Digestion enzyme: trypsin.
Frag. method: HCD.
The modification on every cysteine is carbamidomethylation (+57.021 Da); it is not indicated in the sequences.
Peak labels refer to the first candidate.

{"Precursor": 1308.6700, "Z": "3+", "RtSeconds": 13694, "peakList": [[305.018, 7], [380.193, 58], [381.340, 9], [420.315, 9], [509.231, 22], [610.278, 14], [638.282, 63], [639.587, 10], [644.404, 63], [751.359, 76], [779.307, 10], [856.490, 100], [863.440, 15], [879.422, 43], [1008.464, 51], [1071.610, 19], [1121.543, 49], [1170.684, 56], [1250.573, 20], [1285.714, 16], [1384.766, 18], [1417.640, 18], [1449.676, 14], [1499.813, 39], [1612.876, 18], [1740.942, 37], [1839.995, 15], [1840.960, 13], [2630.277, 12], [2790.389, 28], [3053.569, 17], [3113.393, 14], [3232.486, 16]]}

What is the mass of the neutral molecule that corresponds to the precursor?
Computed: 3922.988 Da. Method: (m/z − 1.00728) × 3.

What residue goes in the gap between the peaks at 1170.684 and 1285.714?
Spacing 115.030 -> aspartate (D), residue mass 115.027.

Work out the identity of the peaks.
y_6 at 644.404, y_8 at 856.490, y_10 at 1071.610, y_11 at 1170.684, y_12 at 1285.714, y_13 at 1384.766, y_14 at 1499.813, y_15 at 1612.876, y_16 at 1740.942, y_17 at 1839.995, b_3 at 380.193, b_4 at 509.231, b_5 at 638.282, b_6 at 751.359, b_7 at 879.422, b_8 at 1008.464, b_9 at 1121.543, b_10 at 1250.573, b_12 at 1449.676, a_5 at 610.278

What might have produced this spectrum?
LHEEEIQELQ[+0.9840]AQIQEQHVQIDVDVSKPDLTAALR
Probability: 0.85
Other possibilities: LHEEEIQELQAQ[+0.9840]IQEQHVQIDVDVSKPDLTAALR [0.10]
The doubt is over which residue is modified.

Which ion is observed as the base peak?
The ion y_8 gives the peak at m/z 856.490; it corresponds to the last 8 residues (PDLTAALR), charge 1+.

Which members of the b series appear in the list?
b3, b4, b5, b6, b7, b8, b9, b10 and b12.

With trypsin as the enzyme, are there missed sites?
Zero.

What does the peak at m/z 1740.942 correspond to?
The peak at m/z 1740.942 belongs to y_16, i.e. the last 16 residues (QIDVDVSKPDLTAALR), charge 1+.